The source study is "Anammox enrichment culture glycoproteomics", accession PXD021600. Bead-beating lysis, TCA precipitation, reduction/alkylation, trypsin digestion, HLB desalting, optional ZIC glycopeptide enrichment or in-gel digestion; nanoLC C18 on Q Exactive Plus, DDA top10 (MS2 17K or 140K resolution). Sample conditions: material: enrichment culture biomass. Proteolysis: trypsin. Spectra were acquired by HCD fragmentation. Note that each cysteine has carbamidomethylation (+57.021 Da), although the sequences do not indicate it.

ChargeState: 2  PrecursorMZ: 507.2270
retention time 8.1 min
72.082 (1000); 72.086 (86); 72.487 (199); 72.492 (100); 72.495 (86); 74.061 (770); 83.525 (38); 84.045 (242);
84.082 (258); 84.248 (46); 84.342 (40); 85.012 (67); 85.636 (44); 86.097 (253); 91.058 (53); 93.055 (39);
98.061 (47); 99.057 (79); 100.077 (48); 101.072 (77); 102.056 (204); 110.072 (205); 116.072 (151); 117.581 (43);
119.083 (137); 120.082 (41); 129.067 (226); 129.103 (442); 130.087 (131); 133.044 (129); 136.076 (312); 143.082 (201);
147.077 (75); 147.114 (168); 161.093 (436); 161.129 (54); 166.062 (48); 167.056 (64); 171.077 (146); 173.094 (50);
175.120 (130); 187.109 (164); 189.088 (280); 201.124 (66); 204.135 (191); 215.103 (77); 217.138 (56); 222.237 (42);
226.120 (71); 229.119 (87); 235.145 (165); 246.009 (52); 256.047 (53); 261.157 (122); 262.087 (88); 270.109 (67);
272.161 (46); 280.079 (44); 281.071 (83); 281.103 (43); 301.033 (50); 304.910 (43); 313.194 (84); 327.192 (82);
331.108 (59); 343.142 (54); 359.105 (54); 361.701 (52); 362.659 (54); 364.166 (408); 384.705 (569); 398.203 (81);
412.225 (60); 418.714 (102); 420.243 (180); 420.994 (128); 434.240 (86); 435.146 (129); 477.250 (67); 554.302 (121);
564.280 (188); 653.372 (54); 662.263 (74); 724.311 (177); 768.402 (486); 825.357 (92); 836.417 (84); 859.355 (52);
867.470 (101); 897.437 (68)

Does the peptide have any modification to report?
None.

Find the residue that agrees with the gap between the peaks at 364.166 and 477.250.
Spacing 113.084 -> leucine or isoleucine (L/I), residue mass 113.084.

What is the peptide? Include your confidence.
TSTCSICGK
Confidence: near certain
Next best: -

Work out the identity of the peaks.
y1 147.114; y2 204.135; y3 364.166; y4 477.250; y5 564.280; y6 724.311; y6++ 362.659; y7 825.357; b2 189.088; y1-H2O 129.103; y1-NH3 130.087; y2-NH3 187.109; b2-H2O 171.077; a1 74.061; a2 161.093; imm(K-NH3) 84.082; imm(L/I) 86.097; imm(C(cam)) 133.044